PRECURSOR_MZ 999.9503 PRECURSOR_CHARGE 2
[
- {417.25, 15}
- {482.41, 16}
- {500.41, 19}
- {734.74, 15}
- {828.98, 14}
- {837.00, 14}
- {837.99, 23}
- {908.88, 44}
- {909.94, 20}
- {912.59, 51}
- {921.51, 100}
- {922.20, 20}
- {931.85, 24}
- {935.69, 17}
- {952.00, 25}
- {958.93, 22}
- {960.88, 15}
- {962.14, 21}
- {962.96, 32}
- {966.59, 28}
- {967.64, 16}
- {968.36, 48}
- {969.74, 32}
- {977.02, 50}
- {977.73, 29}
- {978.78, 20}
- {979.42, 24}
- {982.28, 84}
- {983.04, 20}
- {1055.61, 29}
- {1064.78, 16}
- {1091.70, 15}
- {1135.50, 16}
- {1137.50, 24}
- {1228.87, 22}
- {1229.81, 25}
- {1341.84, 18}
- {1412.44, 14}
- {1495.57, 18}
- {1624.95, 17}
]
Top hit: ASPASEDIHENVEEEQSK
Conf.: toss-up
Alternative assignments: ASPASEDIHDNVEEEQTK, long shot
Labelled peaks, taking the likeliest candidate:
[
- {417.25, 15} = unknown
- {482.41, 16} = unknown
- {500.41, 19} = unknown
- {734.74, 15} = unknown
- {828.98, 14} = unknown
- {837.00, 14} = y14++
- {837.99, 23} = unknown
- {908.88, 44} = b9+
- {909.94, 20} = b9+ isotope
- {912.59, 51} = unknown
- {921.51, 100} = unknown
- {922.20, 20} = unknown
- {931.85, 24} = unknown
- {935.69, 17} = unknown
- {952.00, 25} = unknown
- {958.93, 22} = unknown
- {960.88, 15} = unknown
- {962.14, 21} = unknown
- {962.96, 32} = unknown
- {966.59, 28} = unknown
- {967.64, 16} = unknown
- {968.36, 48} = unknown
- {969.74, 32} = unknown
- {977.02, 50} = unknown
- {977.73, 29} = unknown
- {978.78, 20} = unknown
- {979.42, 24} = unknown
- {982.28, 84} = unknown
- {983.04, 20} = unknown
- {1055.61, 29} = unknown
- {1064.78, 16} = unknown
- {1091.70, 15} = y9+
- {1135.50, 16} = unknown
- {1137.50, 24} = unknown
- {1228.87, 22} = y10+
- {1229.81, 25} = unknown
- {1341.84, 18} = y11+
- {1412.44, 14} = unknown
- {1495.57, 18} = unknown
- {1624.95, 17} = unknown
]

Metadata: Sample organism: Selaginella moellendorffii. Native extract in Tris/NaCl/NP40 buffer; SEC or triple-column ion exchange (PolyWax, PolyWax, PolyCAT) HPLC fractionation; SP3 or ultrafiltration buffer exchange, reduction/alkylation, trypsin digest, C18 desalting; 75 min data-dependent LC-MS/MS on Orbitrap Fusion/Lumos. Recorded for this sample: run type: fraction series; material: green tissue; extract: native protein extract, size exclusion chromatography; fraction: SEC fraction 03. Enzymatic digestion was performed using trypsin. The instrument used was Orbitrap Fusion Lumos. Expect fragment mass errors of up to 0.5 m/z.